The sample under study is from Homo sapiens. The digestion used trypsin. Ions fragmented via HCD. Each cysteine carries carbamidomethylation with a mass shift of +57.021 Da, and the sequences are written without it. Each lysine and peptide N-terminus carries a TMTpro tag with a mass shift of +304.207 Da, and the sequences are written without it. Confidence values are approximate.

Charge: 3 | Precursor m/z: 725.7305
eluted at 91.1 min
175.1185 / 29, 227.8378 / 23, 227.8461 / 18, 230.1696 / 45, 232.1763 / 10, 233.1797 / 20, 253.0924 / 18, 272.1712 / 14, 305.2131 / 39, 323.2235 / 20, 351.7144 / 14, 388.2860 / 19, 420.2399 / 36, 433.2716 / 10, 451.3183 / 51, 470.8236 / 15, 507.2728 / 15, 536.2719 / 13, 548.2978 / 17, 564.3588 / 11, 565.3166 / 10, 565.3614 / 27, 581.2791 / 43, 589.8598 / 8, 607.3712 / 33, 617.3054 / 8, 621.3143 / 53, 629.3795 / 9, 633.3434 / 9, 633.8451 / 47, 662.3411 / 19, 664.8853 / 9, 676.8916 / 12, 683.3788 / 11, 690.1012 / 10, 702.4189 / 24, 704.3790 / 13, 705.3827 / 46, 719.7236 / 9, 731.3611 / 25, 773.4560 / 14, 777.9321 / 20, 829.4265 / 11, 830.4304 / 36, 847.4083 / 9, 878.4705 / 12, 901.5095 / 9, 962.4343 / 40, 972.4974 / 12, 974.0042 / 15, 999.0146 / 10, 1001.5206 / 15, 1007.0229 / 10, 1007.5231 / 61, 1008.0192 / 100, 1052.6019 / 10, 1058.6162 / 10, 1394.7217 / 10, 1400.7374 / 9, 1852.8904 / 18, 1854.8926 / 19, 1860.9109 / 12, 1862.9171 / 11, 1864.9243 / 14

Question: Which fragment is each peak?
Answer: y1 (451.3183), y3++ (470.8236), y6++ (607.3712), y7++ (664.8853), y9++ (777.9321), y11++ (878.4705), b1 (420.2399), b2 (507.2728), b3 (621.3143), b5 (847.4083), b6 (962.4343), prec-H2O+++ (719.7236), tag ion (305.2131)

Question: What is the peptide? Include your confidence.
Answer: DSNPEDSGEGKK
Est. probability: 0.99
Other possibilities: none

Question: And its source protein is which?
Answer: Ankyrin repeat and MYND domain-containing protein 2 (ANKMY2, Q8IV38), residues 406 to 417.